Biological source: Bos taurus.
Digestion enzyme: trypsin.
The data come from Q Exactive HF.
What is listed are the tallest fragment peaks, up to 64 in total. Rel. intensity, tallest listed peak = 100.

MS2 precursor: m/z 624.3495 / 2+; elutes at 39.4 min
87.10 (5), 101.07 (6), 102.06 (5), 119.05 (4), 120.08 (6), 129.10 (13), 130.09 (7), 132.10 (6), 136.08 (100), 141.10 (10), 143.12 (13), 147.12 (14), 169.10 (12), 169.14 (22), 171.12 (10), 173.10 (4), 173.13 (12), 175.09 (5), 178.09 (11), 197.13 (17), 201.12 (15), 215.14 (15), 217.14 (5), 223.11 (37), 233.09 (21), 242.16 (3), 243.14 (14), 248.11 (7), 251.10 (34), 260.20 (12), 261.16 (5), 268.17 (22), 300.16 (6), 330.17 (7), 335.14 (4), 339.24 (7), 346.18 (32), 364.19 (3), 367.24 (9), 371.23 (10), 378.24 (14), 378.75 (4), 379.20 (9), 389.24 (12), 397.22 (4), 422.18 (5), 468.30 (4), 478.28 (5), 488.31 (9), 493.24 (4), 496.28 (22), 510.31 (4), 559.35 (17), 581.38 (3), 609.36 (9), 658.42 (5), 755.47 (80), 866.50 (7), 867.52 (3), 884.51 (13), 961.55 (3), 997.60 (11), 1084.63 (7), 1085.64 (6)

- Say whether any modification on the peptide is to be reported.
  Yes. Reportable: deamidation on Q4.

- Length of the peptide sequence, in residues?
  Residue count: 11.

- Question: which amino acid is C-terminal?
  K = lysine.

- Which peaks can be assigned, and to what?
  130.09 -> y1-NH3, 136.08 -> immonium Y, 147.12 -> y1, 201.12 -> internal SL, 233.09 -> b2-H2O, 251.10 -> b2, 260.20 -> y2, 268.17 -> internal PVA, 300.16 -> internal AVE, 330.17 -> internal SLQ[+0.9840], 346.18 -> b3-H2O, 367.24 -> internal PVAV, 371.23 -> y3-H2O, 378.24 -> y7 2+, 389.24 -> y3, 488.31 -> y4, 496.28 -> internal PVAVE, 559.35 -> y5, 609.36 -> internal PVAVEL, 658.42 -> y6, 755.47 -> y7, 866.50 -> y8-H2O, 884.51 -> y8, 997.60 -> y9, 1084.63 -> y10

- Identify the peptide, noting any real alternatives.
    YSLQ[+0.9840]PVAVELK (prob. 99%)

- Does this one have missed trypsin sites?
  Zero.